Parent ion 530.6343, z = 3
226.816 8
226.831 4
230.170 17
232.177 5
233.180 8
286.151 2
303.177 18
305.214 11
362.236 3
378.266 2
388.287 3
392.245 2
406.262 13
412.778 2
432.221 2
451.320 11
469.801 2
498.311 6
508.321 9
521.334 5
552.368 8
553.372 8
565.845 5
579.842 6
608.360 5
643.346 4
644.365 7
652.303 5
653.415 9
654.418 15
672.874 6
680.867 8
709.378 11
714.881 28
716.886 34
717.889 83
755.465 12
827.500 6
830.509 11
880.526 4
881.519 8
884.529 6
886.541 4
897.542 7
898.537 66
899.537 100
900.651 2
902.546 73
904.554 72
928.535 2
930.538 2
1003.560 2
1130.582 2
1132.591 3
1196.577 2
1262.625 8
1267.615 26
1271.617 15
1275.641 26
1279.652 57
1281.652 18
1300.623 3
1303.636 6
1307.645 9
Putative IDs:
  [TMTpro]-SK[TMTpro]NGYEGAR, 90%
Modifications: a TMTpro tag on the N-terminus and a TMTpro tag on K2; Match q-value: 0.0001
Assigned peaks:
286.15 → y_3-17
303.18 → y_3
305.21 → intact tag
392.25 → b_1
412.78 → b_2^2+
432.22 → y_4
469.80 → b_3^2+
498.31 → b_4^2+
579.84 → b_5^2+
644.37 → b_6^2+
652.30 → y_6
672.87 → b_7^2+

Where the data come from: The proteins had been digested by trypsin. MS/MS acquired on Orbitrap Fusion Lumos.